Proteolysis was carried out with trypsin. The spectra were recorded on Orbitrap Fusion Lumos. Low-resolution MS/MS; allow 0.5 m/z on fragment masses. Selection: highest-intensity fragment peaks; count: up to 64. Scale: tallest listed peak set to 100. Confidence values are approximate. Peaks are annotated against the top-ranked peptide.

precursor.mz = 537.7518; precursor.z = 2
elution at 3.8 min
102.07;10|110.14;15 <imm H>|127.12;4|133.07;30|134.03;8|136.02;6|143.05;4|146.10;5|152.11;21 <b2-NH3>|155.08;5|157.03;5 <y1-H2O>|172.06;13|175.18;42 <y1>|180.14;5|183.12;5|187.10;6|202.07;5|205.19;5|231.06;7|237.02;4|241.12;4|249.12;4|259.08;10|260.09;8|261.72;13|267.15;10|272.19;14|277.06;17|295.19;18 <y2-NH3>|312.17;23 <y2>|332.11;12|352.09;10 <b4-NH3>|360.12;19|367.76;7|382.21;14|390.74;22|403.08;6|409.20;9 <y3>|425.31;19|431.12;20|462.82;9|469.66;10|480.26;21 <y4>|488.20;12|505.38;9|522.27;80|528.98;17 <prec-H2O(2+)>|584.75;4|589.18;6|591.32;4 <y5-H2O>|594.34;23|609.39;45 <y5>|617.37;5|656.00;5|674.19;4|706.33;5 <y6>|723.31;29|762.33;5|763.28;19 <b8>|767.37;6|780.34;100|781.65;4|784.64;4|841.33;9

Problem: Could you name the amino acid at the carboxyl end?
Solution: R = arginine.

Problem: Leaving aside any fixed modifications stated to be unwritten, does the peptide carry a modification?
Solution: Yes, it bears cyclisation to pyroglutamate on the N-terminus.

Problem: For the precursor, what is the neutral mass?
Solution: 1073.489 Da, which is the difference m/z − 1.00728 multiplied by 2.

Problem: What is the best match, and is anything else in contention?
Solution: [-17.0265]-QGAEPEAPHR, confident